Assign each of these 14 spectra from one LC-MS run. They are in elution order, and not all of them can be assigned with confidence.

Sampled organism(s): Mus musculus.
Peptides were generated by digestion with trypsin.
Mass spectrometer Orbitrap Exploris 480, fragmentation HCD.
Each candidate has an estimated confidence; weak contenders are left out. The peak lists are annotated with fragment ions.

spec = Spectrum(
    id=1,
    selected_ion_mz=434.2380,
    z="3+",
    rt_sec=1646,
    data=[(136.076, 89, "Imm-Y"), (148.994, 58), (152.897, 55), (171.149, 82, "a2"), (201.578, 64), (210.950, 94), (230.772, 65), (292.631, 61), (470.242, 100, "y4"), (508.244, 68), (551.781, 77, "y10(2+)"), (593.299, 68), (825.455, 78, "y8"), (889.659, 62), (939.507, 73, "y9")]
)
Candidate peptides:
1) VVYNGGIKGHEK (90%)

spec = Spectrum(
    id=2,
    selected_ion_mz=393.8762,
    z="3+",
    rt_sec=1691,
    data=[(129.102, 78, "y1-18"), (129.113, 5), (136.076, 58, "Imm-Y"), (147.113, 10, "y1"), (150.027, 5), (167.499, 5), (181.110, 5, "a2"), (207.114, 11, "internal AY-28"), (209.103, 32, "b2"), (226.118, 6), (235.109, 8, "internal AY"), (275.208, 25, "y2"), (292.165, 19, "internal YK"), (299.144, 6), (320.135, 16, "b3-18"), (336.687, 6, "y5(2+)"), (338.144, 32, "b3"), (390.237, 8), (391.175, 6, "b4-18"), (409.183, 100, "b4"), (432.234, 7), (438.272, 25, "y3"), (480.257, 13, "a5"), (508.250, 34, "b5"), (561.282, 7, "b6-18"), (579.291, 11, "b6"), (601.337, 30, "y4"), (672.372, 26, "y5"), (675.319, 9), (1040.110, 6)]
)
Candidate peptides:
1) HAEAVAYYKK (99%)

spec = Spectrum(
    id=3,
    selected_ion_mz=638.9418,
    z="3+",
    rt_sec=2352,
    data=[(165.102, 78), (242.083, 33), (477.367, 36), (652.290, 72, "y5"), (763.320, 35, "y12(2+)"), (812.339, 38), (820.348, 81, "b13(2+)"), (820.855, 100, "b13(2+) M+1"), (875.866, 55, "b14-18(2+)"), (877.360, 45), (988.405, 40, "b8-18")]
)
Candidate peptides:
1) FQNDRTEDEQFNDEK (60%)

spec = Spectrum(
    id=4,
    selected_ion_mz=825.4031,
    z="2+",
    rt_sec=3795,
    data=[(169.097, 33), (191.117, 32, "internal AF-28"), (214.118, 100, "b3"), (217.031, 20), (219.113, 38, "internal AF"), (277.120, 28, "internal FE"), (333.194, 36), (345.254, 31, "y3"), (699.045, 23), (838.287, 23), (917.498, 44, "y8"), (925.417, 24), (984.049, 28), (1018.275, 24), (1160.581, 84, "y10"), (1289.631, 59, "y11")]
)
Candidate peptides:
1) AAAFEDQENETVVVK (90%)

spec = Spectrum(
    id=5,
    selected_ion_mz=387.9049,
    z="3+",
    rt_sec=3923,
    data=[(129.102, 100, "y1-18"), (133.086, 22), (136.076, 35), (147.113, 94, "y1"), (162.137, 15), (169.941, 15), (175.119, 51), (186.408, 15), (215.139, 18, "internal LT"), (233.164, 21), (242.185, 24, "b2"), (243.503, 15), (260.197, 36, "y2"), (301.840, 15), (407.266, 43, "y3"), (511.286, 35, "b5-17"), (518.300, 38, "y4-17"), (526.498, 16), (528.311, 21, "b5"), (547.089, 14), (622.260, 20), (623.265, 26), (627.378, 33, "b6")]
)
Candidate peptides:
1) KLTANVQFIK (99%)

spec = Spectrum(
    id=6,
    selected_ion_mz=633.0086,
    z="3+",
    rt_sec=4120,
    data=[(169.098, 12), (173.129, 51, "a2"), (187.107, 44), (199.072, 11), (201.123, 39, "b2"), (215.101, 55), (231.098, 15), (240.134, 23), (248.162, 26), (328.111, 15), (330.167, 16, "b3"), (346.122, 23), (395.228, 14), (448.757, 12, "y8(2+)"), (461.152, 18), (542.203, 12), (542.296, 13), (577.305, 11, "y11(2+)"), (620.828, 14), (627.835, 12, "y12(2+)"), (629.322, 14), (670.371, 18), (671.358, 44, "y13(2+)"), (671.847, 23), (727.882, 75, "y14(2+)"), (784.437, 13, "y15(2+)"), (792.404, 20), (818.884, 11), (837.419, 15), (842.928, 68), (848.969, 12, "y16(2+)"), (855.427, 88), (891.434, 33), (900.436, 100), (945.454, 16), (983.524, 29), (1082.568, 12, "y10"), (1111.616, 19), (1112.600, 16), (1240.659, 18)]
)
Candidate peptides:
1) SLELISTAADHSNAAIRK (90%)

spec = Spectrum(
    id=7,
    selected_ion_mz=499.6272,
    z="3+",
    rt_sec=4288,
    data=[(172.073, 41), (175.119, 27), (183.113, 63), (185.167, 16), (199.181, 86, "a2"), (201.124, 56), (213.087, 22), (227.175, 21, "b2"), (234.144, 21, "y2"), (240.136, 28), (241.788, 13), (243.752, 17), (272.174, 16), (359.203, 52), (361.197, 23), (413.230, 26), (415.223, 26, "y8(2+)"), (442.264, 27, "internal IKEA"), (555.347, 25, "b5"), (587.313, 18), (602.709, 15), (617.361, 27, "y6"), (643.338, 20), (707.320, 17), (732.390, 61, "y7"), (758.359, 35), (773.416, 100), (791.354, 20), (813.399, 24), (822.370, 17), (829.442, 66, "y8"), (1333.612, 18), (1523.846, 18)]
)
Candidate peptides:
1) IIKEALPDGVNISK (90%)

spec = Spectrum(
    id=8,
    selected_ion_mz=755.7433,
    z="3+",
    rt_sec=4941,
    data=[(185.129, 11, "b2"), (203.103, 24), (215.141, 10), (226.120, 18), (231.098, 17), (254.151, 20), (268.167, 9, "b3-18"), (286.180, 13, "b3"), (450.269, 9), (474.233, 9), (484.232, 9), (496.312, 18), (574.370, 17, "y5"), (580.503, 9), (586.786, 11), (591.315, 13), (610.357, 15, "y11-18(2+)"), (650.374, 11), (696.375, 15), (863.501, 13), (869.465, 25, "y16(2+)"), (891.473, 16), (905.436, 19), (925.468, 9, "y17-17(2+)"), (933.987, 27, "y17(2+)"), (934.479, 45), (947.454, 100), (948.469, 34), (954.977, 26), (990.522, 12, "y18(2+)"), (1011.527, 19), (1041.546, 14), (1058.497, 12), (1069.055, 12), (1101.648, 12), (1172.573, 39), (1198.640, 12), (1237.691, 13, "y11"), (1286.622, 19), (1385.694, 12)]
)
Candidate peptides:
1) LATLETEAAQHQAVIDGLTRK (90%)

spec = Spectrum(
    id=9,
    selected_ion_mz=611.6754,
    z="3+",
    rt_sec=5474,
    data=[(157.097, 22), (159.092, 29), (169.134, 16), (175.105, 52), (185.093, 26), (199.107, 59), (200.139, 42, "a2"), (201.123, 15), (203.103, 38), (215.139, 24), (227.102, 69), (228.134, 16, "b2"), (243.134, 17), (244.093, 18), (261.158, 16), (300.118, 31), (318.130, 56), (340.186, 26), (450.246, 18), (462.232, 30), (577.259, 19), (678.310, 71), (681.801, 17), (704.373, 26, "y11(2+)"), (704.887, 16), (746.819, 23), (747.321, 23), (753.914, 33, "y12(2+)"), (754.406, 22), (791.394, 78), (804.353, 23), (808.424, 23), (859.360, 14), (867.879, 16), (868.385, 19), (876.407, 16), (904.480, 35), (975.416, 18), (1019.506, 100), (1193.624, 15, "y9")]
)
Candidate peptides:
1) NLVVTIEEKKEDFLR (90%)

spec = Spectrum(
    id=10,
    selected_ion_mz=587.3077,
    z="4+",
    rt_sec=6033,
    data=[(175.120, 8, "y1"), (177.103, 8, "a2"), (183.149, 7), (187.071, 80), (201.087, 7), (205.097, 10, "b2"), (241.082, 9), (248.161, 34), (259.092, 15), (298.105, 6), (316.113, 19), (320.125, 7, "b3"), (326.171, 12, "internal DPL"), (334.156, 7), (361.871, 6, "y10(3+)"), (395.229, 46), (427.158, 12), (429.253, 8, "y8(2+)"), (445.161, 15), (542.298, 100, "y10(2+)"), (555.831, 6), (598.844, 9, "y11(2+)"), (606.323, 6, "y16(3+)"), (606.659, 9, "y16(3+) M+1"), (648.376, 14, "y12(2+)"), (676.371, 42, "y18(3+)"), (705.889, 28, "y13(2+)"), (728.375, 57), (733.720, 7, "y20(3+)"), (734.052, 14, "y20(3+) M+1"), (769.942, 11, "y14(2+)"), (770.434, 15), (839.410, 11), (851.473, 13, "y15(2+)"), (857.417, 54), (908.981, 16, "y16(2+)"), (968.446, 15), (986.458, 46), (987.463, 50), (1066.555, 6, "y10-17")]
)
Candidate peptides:
1) FGDPLDYKDVIPEADRAGVIR (99%)
Likely also present: DAEEWFFTK [z=2] - b2 = 187.071, y2 = 248.161, b3 = 316.113, y3 = 395.229, b4 = 445.161, y5 = 728.375, y6 = 857.417, y7 = 986.458

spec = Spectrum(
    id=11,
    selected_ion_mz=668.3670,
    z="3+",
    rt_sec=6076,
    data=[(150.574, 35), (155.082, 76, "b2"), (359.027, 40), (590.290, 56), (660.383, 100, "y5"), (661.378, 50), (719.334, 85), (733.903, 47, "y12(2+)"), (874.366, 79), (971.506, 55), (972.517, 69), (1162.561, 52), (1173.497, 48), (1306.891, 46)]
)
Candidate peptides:
1) GPVPWHTINLDLPPYKR (60%)

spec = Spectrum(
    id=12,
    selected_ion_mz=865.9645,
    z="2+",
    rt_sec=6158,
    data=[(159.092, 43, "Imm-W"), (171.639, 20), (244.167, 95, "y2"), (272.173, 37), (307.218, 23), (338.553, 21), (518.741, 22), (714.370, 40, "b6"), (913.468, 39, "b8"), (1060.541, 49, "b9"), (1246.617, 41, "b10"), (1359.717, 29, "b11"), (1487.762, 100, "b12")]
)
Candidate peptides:
1) RLSLEDQAFWLQPK (90%)

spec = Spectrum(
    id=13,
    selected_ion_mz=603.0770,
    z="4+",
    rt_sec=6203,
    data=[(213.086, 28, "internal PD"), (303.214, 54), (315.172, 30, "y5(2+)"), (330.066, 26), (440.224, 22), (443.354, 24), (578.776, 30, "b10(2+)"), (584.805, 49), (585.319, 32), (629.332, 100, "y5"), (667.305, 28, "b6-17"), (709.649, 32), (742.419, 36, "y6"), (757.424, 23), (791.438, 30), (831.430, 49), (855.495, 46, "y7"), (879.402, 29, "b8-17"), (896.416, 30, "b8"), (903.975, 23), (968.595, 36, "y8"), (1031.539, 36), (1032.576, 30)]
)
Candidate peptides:
1) QNGRDLPDPYVSVLLLPDKNR (90%)

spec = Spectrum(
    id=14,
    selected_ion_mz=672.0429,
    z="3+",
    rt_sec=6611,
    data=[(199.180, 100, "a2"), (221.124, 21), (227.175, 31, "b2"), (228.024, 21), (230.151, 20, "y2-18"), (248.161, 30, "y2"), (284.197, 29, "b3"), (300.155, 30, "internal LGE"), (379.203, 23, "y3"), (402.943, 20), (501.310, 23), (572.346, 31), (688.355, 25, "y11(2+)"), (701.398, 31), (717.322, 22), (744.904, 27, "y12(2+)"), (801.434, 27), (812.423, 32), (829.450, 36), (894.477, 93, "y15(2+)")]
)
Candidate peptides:
1) LLGELLLDRHNFTIMTK (75%)
2) LLGELILDRHNFTIMTK (10%)
The I/L forms fit the peaks equally well.